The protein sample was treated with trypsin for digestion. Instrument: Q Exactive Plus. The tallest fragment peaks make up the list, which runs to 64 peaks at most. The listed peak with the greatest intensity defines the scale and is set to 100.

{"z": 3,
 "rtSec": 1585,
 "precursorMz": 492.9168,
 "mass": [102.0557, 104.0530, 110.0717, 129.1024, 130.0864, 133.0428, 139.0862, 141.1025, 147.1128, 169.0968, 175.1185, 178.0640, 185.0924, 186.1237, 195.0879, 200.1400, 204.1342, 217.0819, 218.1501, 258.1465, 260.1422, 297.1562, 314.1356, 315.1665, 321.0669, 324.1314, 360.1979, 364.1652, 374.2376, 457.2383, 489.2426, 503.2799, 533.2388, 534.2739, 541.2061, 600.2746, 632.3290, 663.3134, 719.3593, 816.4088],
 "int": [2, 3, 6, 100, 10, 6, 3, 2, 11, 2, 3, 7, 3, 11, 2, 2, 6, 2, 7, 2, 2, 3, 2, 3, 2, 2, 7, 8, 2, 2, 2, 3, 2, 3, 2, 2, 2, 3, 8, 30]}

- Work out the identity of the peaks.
  * 102.06 = immonium E
* 104.05 = immonium M
* 129.10 = y1-H2O
* 130.09 = y1-NH3
* 147.11 = y1
* 169.10 = b2-NH3
* 186.12 = b2
* 200.14 = y2-H2O
* 218.15 = y2
* 297.16 = b3-H2O
* 314.14 = internal PSE
* 315.17 = b3
* 374.24 = y4
* 503.28 = y5
* 533.24 = b5
* 632.33 = y6
* 719.36 = y7
* 816.41 = y8

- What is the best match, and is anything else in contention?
  GKESMKPSEEGVAK
Certainty: 0.99

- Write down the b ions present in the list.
  b2, b3 and b5.

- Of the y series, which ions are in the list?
  y1, y2, y4, y5, y6, y7 and y8.